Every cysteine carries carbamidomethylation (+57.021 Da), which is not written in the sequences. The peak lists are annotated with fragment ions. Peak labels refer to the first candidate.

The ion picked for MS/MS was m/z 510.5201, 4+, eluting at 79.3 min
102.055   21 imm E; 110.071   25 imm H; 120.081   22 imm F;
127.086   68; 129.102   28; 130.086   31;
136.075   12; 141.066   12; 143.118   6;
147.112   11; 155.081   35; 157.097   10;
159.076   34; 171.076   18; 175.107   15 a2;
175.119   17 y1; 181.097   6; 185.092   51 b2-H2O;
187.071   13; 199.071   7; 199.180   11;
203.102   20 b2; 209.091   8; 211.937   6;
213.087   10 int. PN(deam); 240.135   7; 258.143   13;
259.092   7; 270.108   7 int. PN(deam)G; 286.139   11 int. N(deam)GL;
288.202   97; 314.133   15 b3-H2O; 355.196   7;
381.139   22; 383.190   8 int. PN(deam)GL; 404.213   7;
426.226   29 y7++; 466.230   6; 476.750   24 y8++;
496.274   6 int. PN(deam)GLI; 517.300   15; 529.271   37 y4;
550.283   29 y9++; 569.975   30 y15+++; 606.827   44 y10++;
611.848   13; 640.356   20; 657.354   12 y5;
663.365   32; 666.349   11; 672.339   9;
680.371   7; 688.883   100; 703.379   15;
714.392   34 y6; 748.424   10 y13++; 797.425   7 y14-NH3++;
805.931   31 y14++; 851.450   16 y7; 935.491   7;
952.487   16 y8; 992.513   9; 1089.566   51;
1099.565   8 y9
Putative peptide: TTEPN(deam)GLILFTHGKPQER
Certainty: 0.40
Also possible: none found

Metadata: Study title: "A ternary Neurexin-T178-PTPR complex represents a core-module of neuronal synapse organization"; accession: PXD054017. Species in the dataset: Mus musculus and Rattus norvegicus. Recorded for this sample: material: brain membrane fraction; treatment: none (input membranes); method: Q Exactive HF-X, HCD top25. The sample was digested using trypsin. Fragment ions were generated by HCD.